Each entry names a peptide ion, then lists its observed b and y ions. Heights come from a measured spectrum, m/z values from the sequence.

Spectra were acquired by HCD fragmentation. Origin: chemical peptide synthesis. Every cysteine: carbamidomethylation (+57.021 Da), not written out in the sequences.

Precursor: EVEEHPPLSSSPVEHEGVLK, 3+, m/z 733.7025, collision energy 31
147.113	310	y(1)
229.118	155	b(2)
260.197	213	y(2)
341.698	84	y(6)++
358.161	57	b(3)
359.265	26	y(3)
406.219	40	y(7)++
416.287	217	y(4)
455.753	40	y(8)++
466.230	14	b(8)++
487.203	35	b(4)
504.280	863	y(9)++
545.329	216	y(5)
547.796	110	y(10)++
591.312	27	y(11)++
624.262	371	b(5)
634.828	26	y(12)++
682.388	398	y(6)
721.315	78	b(6)
739.896	136	y(14)++
788.422	999	y(15)++
811.431	477	y(7)
818.368	19	b(7)
827.889	23	b(15)++
856.952	73	y(16)++
892.410	31	b(16)++
910.499	261	y(8)
920.921	96	b(17)++
931.452	76	b(8)
970.455	62	b(18)++
985.995	85	y(18)++
1007.552	685	y(9)
1018.484	82	b(9)
1035.529	26	y(19)++
1094.584	126	y(10)
1105.516	73	b(10)
1181.616	75	y(11)
1192.548	150	b(11)
1268.648	82	y(12)
1381.732	19	y(13)
1388.669	21	b(13)
1478.785	37	y(14)
1517.712	36	b(14)
1575.838	41	y(15)

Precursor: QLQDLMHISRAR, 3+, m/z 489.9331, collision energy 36
175.119	999	y(1)
242.150	121	b(2)
301.690	66	y(5)++
370.220	403	y(6)++
435.740	346	y(7)++
489.289	277	y(4)
492.282	620	y(8)++
549.795	701	y(9)++
613.825	624	y(10)++
670.367	104	y(11)++

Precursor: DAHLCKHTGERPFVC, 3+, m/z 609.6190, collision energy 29
179.048	999	y(1)
187.071	54	b(2)
278.117	119	y(2)
324.130	659	b(3)
431.703	182	b(7)++
432.705	21	y(7)++
437.214	182	b(4)
482.227	234	b(8)++
483.229	44	y(8)++
510.738	38	b(9)++
522.238	84	y(4)
551.759	387	y(9)++
597.245	125	b(5)
615.806	73	y(10)++
653.309	77	b(11)++
678.339	73	y(5)
695.821	338	y(11)++
725.340	183	b(6)
752.363	730	y(12)++
775.370	193	b(13)++
807.382	68	y(6)
820.893	212	y(13)++
824.904	413	b(14)++
864.403	456	y(7)
965.451	585	y(8)
1102.510	112	y(9)

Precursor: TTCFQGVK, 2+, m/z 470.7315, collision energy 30
147.113	154	y(1)
203.103	219	b(2)
246.181	22	y(2)
303.203	158	y(3)
363.133	7	b(3)
369.684	105	y(6)++
420.208	117	y(7)++
431.261	78	y(4)
578.330	357	y(5)
738.360	999	y(6)
839.408	182	y(7)

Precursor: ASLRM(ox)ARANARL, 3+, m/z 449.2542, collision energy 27
132.102	6	y(1)
159.076	12	b(2)
272.664	1	y(5)++
350.714	3	y(6)++
359.240	3	y(3)
386.233	9	y(7)++
401.721	10	b(7)++
428.262	999	b(4)
437.240	4	b(8)++
459.751	8	y(8)++
473.283	8	y(4)
494.261	5	b(9)++
529.780	15	b(10)++
544.320	13	y(5)
575.297	2	b(5)

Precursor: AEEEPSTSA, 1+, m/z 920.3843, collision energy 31
177.087	88	y(2)
201.087	225	b(2)
278.135	128	y(3)
330.130	164	b(3)
365.167	110	y(4)
459.172	127	b(4)
462.219	999	y(5)

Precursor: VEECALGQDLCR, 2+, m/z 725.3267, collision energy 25
175.119	56	y(1)
229.118	273	b(2)
335.150	98	y(2)
358.161	126	b(3)
431.216	8	y(7)++
448.234	72	y(3)
466.735	7	y(8)++
518.192	60	b(4)
546.750	60	y(9)++
563.261	166	y(4)
589.229	132	b(5)
611.271	136	y(10)++
675.792	36	y(11)++
691.319	126	y(5)
702.313	125	b(6)
748.341	999	y(6)
759.334	26	b(7)
861.425	406	y(7)
887.393	27	b(8)
932.462	258	y(8)
1002.420	16	b(9)
1092.492	187	y(9)
1115.504	10	b(10)
1221.535	174	y(10)
1275.534	5	b(11)
1350.578	16	y(11)

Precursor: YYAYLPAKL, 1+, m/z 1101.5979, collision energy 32
260.197	279	y(2)
327.134	358	b(2)
331.234	88	y(3)
398.171	882	b(3)
428.287	999	y(4)
541.371	130	y(5)
561.234	138	b(4)
674.318	31	b(5)
704.434	44	y(6)
771.371	30	b(6)
775.471	34	y(7)

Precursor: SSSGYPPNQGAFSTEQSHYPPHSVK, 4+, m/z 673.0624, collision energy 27
147.113	20	y(1)
175.071	62	b(2)
482.188	102	b(5)
579.241	20	b(6)
664.378	78	y(6)
704.336	56	y(19)+++
705.344	66	y(12)++
736.687	999	y(20)+++
748.860	122	y(13)++
822.394	306	y(14)++
857.913	95	y(15)++
886.424	258	y(16)++
1056.001	34	y(19)++
1104.527	35	y(20)++

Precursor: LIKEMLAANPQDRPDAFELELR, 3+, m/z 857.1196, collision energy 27
175.119	135	y(1)
227.175	133	b(2)
288.203	189	y(2)
355.270	101	b(3)
484.313	344	b(4)
530.330	47	y(4)
615.353	172	b(5)
623.333	222	y(10)++
680.846	38	y(11)++
728.438	208	b(6)
793.402	354	y(13)++
799.475	94	b(7)
850.424	296	y(14)++
870.512	77	b(8)
877.478	177	y(7)
885.942	636	y(15)++
921.461	908	y(16)++
978.003	689	y(17)++
984.555	62	b(9)
1020.515	53	b(18)++
1043.523	814	y(18)++
1108.044	999	y(19)++
1141.578	59	b(20)++
1172.092	372	y(20)++

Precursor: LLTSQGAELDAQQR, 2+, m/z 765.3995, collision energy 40
175.119	652	y(1)
227.175	567	b(2)
303.178	95	y(2)
328.223	100	b(3)
431.236	131	y(3)
502.273	999	y(4)
617.300	370	y(5)
730.384	288	y(6)
859.427	211	y(7)
930.464	198	y(8)
987.485	608	y(9)
1115.544	101	y(10)
1202.576	145	y(11)
1303.624	115	y(12)